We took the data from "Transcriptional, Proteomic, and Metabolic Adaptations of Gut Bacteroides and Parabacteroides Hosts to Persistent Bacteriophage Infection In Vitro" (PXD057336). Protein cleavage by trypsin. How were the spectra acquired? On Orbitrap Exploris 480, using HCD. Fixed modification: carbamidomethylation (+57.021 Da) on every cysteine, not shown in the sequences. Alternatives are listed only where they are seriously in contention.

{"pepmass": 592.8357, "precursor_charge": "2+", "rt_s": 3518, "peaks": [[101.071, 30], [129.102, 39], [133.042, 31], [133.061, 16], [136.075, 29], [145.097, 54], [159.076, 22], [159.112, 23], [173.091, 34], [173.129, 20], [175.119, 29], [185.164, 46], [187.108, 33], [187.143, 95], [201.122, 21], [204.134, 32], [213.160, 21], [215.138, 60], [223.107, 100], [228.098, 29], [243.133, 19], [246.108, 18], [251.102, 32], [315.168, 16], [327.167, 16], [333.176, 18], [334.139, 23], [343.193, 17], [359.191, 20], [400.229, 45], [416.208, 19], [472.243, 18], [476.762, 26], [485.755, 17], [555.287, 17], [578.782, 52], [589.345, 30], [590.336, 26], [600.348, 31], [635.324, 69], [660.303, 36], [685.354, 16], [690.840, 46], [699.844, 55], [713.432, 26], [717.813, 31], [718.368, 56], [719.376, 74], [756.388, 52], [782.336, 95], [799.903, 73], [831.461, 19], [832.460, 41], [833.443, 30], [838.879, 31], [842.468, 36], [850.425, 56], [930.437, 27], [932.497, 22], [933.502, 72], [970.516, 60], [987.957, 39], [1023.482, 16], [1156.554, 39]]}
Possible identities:
* TIQELSIPQR (confidence 99%)
Modifications: none
Mass error: +0.6 ppm
Share of listed intensity explained: 20%
Bond coverage: 6 of 9
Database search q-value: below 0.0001
Peaks accounted for: 101.071 [immonium Q], 175.119 [y1], 187.143 [a2], 215.138 [b2], 343.193 [b3], 400.229 [y3], 472.243 [b4], 476.762 [y8-18^2], 600.348 [y5], 713.432 [y6], 842.468 [y7], 970.516 [y8]